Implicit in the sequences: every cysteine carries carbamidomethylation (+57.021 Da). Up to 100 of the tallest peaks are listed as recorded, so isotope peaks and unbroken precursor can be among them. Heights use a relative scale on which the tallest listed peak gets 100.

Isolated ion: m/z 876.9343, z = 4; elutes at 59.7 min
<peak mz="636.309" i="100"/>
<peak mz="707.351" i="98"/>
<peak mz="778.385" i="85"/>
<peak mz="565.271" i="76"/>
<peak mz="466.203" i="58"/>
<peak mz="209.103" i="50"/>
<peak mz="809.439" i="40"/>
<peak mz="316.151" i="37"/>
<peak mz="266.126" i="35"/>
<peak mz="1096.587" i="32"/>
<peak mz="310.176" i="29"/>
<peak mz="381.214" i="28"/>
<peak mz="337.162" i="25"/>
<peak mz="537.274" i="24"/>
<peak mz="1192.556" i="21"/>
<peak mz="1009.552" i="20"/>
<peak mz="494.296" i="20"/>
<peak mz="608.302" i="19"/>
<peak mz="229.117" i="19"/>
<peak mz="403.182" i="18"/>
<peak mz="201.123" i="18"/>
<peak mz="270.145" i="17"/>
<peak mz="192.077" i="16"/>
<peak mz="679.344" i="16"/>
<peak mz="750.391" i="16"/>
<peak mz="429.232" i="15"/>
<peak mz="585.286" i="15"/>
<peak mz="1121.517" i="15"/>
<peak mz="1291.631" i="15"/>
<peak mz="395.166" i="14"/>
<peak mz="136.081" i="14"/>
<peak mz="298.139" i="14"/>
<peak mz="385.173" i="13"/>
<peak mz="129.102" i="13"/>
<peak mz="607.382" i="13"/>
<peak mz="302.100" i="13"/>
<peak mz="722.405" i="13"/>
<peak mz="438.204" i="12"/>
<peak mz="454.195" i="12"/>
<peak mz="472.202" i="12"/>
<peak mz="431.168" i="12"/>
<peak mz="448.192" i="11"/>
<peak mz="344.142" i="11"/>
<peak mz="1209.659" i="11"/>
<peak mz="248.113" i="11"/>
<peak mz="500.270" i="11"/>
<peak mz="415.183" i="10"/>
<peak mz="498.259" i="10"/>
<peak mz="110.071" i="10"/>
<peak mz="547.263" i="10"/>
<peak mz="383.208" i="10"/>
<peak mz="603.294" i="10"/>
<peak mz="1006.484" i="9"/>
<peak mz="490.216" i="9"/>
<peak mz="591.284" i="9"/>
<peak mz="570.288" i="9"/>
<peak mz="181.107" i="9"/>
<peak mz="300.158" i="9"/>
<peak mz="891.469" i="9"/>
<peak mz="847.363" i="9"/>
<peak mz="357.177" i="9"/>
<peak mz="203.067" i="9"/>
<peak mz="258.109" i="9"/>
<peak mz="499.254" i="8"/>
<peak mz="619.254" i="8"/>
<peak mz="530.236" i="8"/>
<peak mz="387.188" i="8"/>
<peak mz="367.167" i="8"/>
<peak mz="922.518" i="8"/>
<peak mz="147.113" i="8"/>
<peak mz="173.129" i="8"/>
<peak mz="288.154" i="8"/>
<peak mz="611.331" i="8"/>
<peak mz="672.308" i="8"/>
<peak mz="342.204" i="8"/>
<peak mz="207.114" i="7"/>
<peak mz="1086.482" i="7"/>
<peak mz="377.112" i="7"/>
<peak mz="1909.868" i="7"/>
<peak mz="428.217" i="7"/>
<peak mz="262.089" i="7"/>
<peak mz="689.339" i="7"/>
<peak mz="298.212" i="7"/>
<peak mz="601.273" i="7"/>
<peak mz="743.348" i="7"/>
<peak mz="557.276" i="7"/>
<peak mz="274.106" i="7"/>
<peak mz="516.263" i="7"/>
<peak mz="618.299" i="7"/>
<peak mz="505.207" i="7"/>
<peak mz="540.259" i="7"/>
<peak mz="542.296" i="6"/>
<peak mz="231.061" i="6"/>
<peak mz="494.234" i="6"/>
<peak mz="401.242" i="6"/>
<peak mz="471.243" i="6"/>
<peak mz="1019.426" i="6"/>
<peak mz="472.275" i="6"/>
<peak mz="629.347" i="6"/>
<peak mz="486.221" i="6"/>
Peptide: AHGAEVAAALDDAVKNM(ox)DNLDSALSSLSDLLAYK, 0.99
Modifications: oxidation on M17
Precursor error: -0.3 ppm
Intensity explained: 75%
Backbone bonds with an ion: 25 of 33
Neutral mass: 3503.708 Da
Residues the ladder does not order: A1-H2, K15-N19, L20-A23
Marked peaks:
110.07: immonium H
129.10: y1-H2O
147.11: y1
173.13: internal LS-CO
181.11: a2
201.12: internal LS
203.07: internal DS
209.10: b2
229.12: internal EV
231.06: internal DD
248.11: b3-H2O
258.11: internal GAE
266.13: b3
270.15: internal LSS-H2O
288.15: internal LSS
298.14: internal LDS-H2O
298.21: internal LLA
302.10: internal DDA
310.18: y2
316.15: internal LDS
337.16: b4
342.20: internal DLL
344.14: internal LDD
357.18: internal GAEV
377.11: internal NM(ox)D
381.21: y3
387.19: internal LDSA
395.17: internal HGAE
403.18: internal SLSD
415.18: internal ALDD
429.23: internal LSDL
448.19: b5-H2O
466.20: b5
494.30: y4
505.21: internal KNM(ox)D
537.27: a6
547.26: b6-H2O
565.27: b6
607.38: y5
618.30: b7-H2O
636.31: b7
689.34: b8-H2O
707.35: b8
722.41: y6
750.39: a9
778.39: b9
809.44: y7
891.47: b10
922.52: y8
1006.48: b11
1009.55: y9
1096.59: y10
1121.52: b12
1192.56: b13
1209.66: y11
1291.63: b14
1909.87: b19

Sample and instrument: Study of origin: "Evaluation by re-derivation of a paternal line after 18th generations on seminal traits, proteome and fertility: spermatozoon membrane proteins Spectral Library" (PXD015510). This one is from Oryctolagus cuniculus cuniculus. Conditions of this sample: strain: paternal line R; material: spermatozoa. Proteolysis was carried out with trypsin. The mass spectrometer was TripleTOF 5600.